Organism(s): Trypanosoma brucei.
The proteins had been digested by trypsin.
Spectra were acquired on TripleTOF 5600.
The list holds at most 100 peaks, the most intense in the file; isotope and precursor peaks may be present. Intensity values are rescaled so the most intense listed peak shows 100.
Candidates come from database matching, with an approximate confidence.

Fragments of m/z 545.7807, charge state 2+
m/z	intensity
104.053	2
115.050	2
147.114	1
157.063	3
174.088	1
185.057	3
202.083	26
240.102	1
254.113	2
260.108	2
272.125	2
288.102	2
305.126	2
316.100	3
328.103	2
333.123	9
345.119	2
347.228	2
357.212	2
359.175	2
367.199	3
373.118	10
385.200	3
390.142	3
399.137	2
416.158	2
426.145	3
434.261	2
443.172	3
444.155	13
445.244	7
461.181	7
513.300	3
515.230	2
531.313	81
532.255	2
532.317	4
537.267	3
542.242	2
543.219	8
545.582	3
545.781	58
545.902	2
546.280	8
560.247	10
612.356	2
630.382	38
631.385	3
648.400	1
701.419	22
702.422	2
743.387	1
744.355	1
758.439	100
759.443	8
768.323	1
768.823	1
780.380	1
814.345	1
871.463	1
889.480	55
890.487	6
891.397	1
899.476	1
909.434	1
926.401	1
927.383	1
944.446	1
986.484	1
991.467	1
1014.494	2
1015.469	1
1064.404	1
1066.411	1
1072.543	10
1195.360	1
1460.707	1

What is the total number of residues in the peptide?
Its length is 11 residues.

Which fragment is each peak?
758.44 = y8 | 531.31 = y5 | 545.78 = prec(2+) | 889.48 = y9 | 630.38 = y6 | 202.08 = b2 | 701.42 = y7 | 444.16 = b5-17 | 560.25 = b6 | 373.12 = b4-17 | 333.12 = b3 | 759.44 = y8 13C | 543.22 = b6-17 | 546.28 = prec(2+) 13C | 461.18 = b5 | 445.24 = y9(2+) | 890.49 = y9 13C | 532.32 = y5 13C | 390.14 = b4 | 537.27 = prec-17(2+) | 513.30 = y5-18 | 316.10 = b3-17 | 631.39 = y6 13C | 185.06 = b2-17 | 443.17 = b5-18 | 260.11 = MGA internal | 305.13 = a3 | 347.23 = y3 | 254.11 = PSS-18 internal | 434.26 = y4 | 532.26 = a6 | 542.24 = b6-18 | 272.13 = PSS internal | 702.42 = y7 13C | 359.18 = MGAV internal | 104.05 = imm(M) | 147.11 = y1 | 174.09 = a2 | 944.45 = b10 | 871.46 = y9-18 | 814.35 = b9-17

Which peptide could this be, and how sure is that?
* SNMGAVPSSIK: 99%

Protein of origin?
Dynamin, putative (Tb03.48K5.290, Q582R3), residues 545 to 555 (not unique: other genes encoding it, 1).

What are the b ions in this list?
b2, b3, b4, b5, b6 and b10.